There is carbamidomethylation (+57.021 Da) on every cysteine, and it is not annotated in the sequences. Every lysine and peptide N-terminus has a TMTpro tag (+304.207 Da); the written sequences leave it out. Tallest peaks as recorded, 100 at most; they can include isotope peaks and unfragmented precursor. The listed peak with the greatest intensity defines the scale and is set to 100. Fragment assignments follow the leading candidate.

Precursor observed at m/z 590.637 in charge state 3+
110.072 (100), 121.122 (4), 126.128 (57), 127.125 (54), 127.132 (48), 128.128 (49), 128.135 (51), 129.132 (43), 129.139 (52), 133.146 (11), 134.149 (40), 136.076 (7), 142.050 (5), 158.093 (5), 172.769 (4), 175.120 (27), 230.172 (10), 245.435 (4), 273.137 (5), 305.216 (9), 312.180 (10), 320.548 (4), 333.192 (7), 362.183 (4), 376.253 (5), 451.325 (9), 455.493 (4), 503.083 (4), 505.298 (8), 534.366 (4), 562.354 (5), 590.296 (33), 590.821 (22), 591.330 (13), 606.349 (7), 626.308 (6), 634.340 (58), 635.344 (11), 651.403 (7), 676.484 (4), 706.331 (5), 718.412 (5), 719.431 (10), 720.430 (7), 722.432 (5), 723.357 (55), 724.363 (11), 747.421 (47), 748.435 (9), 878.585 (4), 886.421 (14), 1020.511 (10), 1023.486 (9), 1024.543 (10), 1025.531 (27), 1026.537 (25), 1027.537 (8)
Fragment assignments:
y(1) 175.120
y(2) 312.180
y(5) 626.308
y(6) 723.357
y(6)^2+ 362.183
y(7) 886.421
y(8) 1023.486
b(1) 376.253
b(2) 505.298
b(3) 634.340
b(4) 747.421
y(1)-17 158.093
y(6)-17 706.331
a(3) 606.349
a(4) 719.431
imm(H) 110.072
imm(Y) 136.076
intact tag 305.216
reporter 126.128
reporter 127.125
reporter 127.132
reporter 128.128
reporter 128.135
reporter 129.132
reporter 129.139
reporter 133.146
reporter 134.149
b(3) iso1 635.344
a(4) iso1 720.430
y(6) iso1 724.363
ID: AEELHYPQGEHR [almost certain, 99%]
Mods: only the fixed ones
Matched intensity: 76%
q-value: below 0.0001
Neutral mass: 1768.889 Da
Residues the ladder does not order: Q8-E10

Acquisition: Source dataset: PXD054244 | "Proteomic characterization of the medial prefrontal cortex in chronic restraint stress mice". Material from Mus musculus was analysed. The sample: material: medial prefrontal cortex. Digest: trypsin. The instrument in this experiment was Orbitrap Fusion Lumos.